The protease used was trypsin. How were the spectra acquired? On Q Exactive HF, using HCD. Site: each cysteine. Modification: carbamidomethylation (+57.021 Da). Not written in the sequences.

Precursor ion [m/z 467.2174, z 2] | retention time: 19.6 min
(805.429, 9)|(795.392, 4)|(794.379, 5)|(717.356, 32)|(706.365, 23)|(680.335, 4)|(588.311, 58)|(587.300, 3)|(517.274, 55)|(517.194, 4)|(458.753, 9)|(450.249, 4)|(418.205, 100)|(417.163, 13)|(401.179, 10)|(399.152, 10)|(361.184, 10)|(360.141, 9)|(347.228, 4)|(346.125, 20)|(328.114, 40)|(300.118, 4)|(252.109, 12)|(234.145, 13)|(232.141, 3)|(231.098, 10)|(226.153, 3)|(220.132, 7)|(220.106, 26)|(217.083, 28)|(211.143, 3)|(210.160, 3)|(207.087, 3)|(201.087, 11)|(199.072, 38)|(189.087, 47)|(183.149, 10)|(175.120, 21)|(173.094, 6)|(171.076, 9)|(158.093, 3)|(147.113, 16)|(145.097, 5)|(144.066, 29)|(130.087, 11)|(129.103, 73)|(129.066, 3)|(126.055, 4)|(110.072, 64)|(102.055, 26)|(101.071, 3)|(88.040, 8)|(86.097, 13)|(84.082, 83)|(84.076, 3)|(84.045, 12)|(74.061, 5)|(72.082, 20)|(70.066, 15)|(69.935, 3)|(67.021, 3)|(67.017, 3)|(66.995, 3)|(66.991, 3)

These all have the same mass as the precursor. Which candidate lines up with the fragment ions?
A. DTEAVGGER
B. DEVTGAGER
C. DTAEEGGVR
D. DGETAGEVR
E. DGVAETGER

The answer is DTEAVGGER, option A.

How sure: secure
Fragment assignments:
  175.120 y1
  361.184 y3
  418.205 y4
  517.274 y5
  588.311 y6
  717.356 y7
  217.083 b2
  346.125 b3
  417.163 b4
  158.093 y1-NH3
  401.179 y4-NH3
  199.072 b2-H2O
  328.114 b3-H2O
  399.152 b4-H2O
  88.040 a1
  189.087 a2
  173.094 int EA-CO
  201.087 int EA
  231.098 int TE
  72.082 imm(V)
  74.061 imm(T)
  84.045 imm(E-H2O)
  102.055 imm(E)